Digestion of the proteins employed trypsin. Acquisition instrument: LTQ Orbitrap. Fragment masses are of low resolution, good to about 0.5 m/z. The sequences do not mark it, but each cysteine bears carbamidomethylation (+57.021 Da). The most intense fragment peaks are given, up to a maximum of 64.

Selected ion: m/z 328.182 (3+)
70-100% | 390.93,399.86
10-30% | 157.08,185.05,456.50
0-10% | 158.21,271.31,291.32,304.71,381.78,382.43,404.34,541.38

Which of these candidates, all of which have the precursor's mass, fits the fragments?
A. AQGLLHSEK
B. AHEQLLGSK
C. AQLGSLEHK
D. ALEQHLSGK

It's D: ALEQHLSGK. Matching b and y ions: 1 for A, 3 for B, 1 for C and 7 for D.

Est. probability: 99%
Labelled peaks: 291.32 = y3, 404.34 = y4, 541.38 = y5, 399.86 = y7^2, 456.50 = y8^2, 185.05 = b2, 157.08 = a2